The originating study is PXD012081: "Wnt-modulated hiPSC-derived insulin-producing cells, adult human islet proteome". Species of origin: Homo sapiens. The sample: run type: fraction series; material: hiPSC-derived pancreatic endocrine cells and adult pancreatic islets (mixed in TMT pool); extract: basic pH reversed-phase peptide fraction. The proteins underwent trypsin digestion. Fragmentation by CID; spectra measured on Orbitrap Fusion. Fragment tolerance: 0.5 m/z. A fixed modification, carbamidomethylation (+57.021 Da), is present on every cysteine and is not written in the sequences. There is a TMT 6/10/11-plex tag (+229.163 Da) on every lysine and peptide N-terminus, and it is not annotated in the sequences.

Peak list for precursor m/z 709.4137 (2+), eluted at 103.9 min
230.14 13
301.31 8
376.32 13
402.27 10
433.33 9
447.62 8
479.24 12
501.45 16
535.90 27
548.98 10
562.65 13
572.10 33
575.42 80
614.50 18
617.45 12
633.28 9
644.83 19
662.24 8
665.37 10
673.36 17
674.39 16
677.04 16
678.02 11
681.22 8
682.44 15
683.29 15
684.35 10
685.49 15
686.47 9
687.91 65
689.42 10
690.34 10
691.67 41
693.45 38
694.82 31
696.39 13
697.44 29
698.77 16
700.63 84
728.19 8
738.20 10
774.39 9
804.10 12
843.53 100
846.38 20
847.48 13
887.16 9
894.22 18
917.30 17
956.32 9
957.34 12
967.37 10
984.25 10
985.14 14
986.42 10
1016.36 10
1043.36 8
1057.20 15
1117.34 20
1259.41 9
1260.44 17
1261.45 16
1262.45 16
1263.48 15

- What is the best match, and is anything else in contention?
  ATVLNDLSSLR
Match confidence: very strong

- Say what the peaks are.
  b6+ = 843.53 | precursor-H2O++ = 700.63 | y5+ = 575.42 | b4+ = 614.50 | y6-NH3+ = 673.36 | b3+ = 501.45 | y6+ = 690.34 | b2+ = 402.27 | b1+ = 301.31

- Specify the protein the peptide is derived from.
  Centrosomal protein of 135 kDa (CEP135, Q66GS9), residues 968 to 978.